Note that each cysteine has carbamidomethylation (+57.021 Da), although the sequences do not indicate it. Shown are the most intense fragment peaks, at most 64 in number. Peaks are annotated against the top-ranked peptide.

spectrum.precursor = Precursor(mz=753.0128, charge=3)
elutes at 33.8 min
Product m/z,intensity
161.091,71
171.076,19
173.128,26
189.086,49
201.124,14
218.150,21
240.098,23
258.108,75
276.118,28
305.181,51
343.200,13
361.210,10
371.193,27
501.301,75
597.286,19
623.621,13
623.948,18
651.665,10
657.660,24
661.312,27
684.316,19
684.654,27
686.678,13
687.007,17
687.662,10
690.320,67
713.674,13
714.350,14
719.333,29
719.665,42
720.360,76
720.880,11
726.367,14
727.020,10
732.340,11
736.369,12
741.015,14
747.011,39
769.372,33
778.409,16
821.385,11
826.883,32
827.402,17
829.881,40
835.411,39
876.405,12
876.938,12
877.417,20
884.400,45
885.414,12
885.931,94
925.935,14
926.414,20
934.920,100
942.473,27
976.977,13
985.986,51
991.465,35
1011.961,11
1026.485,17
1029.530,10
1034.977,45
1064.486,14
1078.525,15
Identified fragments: 218.150 (y2 +AK), 305.181 (y3 +S), 501.301 (y5 +PV), 597.286 (y11^2), 769.372 (y14^2 +SKE), 826.883 (y15^2 +D), 884.400 (y16^2 +D), 934.920 (y17^2 +T), 991.465 (y18^2 +L), 661.312 (y18^3), 1034.977 (y19^2 +S), 690.320 (y19^3), 719.333 (y20^3 +S), 189.086 (b2 +TS), 276.118 (b3 +S), 201.124 (y2-NH3), 835.411 (y16-H3PO4^2), 885.931 (y17-H3PO4^2), 926.414 (y17-NH3^2), 942.473 (y18-H3PO4^2), 985.986 (y19-H3PO4^2), 171.076 (b2-H2O), 258.108 (b3-H2O), 371.193 (b4-H2O), 829.881 (b16-H3PO4^2), 161.091 (a2), 720.360 (p-H3PO4^3), 747.011 (p-H2O^3), 719.665 (y20^3 iso1)
Candidate sequences: {"TSSLTDDSKEPTRGNS(+79.97)PVSAK": 0.60, "TSSLTDDSKEPT(+79.97)RGNSPVSAK": 0.20}
The fragments leave the site open.
Species: Cricetulus griseus

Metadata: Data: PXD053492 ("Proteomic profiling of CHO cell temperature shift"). Sample source (organism): Cricetulus griseus. The sample: strain: CHO-K1 (monoclonal antibody producing); material: cells; medium: SFM-II; treatment: temperature shift to 31 °C. Protease used: trypsin. The instrument was Orbitrap Eclipse, and the fragmentation method was HCD.